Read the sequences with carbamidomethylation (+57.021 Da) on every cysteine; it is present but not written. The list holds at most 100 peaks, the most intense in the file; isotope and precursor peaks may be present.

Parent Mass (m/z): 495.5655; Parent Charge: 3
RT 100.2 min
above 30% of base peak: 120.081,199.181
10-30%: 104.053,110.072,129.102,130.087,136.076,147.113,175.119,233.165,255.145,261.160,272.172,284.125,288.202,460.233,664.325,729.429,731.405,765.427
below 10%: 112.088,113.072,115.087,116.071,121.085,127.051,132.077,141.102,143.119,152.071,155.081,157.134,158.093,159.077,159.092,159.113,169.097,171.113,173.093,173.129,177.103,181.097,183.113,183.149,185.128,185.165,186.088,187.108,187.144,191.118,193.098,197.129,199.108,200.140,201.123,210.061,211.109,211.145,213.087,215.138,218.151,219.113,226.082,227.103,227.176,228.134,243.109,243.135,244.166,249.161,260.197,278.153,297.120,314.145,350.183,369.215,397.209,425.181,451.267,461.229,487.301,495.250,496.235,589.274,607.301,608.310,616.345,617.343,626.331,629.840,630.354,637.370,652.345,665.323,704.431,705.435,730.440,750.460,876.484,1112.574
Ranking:
* FANQAGMTGFGMPR, probability 99%
Mods: none
Theoretical neutral mass: 1483.6700 Da
Share of listed intensity explained: 30%
Bonds covered: 7 of 13
Protein: Calponin-like protein OV9M (clik-1, Q23050)
Location: 250-263
Marked peaks: 104.05 Imm-M, 112.09 Imm-R-NH3, 120.08 Imm-F, 121.09 Imm-F isotope, 158.09 y1-NH3, 175.12 y1, 191.12 a2, 219.11 b2, 255.15 y2-NH3, 272.17 y2, 314.15 int(ANQ), 460.23 y4, 589.27 b6, 607.30 y5, 664.33 y6, 665.32 y6 isotope

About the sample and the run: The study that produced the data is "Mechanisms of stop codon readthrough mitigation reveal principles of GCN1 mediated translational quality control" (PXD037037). Species in the dataset: Caenorhabditis elegans and Homo sapiens. Proteins were proteolysed with trypsin. Tandem mass spectra were obtained on Q Exactive HF by means of HCD fragmentation.